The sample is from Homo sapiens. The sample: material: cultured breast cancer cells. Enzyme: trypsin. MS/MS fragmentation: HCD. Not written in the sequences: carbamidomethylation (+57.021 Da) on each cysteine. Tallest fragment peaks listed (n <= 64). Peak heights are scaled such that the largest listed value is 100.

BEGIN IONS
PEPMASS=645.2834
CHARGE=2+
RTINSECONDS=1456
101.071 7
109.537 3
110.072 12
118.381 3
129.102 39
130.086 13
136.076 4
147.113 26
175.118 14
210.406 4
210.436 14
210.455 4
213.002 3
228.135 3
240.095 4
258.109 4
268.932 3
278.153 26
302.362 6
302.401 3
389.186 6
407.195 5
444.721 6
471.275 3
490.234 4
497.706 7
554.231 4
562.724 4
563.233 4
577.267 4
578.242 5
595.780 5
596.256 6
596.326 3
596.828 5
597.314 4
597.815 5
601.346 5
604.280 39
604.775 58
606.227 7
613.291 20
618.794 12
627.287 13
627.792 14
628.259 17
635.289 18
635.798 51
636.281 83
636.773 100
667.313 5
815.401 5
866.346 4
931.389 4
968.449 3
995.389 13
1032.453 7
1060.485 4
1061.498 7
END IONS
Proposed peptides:
* QENNHLM(+15.99)EMK, 99%
PTMs: oxidation on M7; Formula: C51H84N16O19S2; Calculated mass: 1288.5540 Da; Bonds covered: 6 of 9; From protein: Rho-associated protein kinase 2 (ROCK2, O75116); Residues: 829-838; Species: Homo sapiens
Peak annotations: 147.11 [y1+] | 278.15 [y2+] | 407.20 [y3+] | 554.23 [y4+] | 667.31 [y5+] | 1032.45 [y8+] | 258.11 [b2+] | 129.10 [y1-H2O+] | 130.09 [y1-NH3+] | 389.19 [y3-H2O+] | 490.23 [y4-CH4SO+] | 240.10 [b2-H2O+] | 606.23 [b5-NH3+] | 866.35 [b7-NH3+] | 995.39 [b8-NH3+] | 497.71 [b8-H2O++] | 101.07 [a1+] | 636.28 [prec-H2O++] | 636.77 [prec-NH3++] | 110.07 [imm. H]